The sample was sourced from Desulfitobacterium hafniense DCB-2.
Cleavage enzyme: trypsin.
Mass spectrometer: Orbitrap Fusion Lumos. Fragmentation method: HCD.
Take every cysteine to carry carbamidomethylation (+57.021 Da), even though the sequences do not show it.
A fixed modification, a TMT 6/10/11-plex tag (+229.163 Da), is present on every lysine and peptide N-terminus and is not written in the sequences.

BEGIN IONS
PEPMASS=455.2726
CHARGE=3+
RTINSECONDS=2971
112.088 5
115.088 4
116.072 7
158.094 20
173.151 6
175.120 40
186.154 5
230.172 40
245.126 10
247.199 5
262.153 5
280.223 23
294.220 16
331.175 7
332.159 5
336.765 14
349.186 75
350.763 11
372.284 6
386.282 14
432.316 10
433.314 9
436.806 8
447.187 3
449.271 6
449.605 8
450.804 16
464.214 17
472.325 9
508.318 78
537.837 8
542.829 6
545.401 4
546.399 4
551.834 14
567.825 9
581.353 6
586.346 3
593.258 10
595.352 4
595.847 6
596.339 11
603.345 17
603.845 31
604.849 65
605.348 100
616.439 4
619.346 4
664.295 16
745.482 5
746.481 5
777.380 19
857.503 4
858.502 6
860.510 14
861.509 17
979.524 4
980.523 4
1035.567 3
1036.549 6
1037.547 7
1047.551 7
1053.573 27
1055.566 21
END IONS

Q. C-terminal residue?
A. Arginine, written R.

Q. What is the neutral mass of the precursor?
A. 1362.796 Da, from (m/z − 1.00728) × 3.

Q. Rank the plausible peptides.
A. KLAEDSSR [very high]

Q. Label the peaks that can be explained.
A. b5++ (508.318); y3+ (349.186); cleaved tag (230.172); y1+ (175.120); y1-NH3+ (158.094); y7+ (777.380); y4+ (464.214); b1++ (294.220); b4++ (450.804); y6+ (664.295); b6++ (551.834); b3++ (386.282); b2++ (350.763); y5+ (593.258); y2-NH3+ (245.126); p-H2O+++ 13C (449.605); y3-H2O+ (331.175); b6-H2O++ (542.829); p-H2O+++ (449.271); y2+ (262.153); y3-NH3+ (332.159); imm. R-NH3 (112.088); b7++ (595.352); y4-NH3+ (447.187); b7-H2O++ (586.346)

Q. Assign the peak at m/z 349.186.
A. The peak at m/z 349.186 belongs to y3+, i.e. the last 3 residues (SSR), charge 1+.